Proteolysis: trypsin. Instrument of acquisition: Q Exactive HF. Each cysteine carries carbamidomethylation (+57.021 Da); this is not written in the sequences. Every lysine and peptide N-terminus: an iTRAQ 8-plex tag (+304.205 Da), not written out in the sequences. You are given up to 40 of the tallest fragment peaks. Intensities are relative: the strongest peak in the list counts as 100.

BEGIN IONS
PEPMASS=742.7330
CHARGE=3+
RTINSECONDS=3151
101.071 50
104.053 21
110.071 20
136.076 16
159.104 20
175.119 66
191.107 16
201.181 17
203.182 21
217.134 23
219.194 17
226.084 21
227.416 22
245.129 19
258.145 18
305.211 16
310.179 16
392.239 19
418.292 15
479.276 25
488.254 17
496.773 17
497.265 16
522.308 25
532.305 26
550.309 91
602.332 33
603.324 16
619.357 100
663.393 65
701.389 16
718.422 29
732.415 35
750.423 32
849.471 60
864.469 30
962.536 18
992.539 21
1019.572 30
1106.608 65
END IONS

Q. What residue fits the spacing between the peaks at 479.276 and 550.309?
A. The separation is 71.033, consistent with alanine (A) at residue mass 71.037.

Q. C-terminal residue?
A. Arginine, R.

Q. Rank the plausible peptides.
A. SSALSNQQSGLMVPFSLR, 99%

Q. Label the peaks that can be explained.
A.
175.12 y1
522.31 y4
619.36 y5
310.18 y5(2+)
718.42 y6
849.47 y7
962.54 y8
1019.57 y9
1106.61 y10
392.24 b1
479.28 b2
550.31 b3
663.39 b4
750.42 b5
864.47 b6
992.54 b7
602.33 y5-NH3
701.39 y6-NH3
532.31 b3-H2O
732.42 b5-H2O
245.13 internal LM
258.15 internal SGL
101.07 Q immonium
104.05 M immonium
305.21 cleaved tag

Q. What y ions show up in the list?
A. y1, y4, y5, y6, y7, y8, y9 and y10.

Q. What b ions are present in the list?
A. b1, b2, b3, b4, b5, b6 and b7.

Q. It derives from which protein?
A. SEC24 homolog A, COPII coat complex component (SEC24A, A0A452G0M5), residues 886 to 903; number of other genes with the same peptide: 1.

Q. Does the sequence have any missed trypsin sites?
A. No site was missed.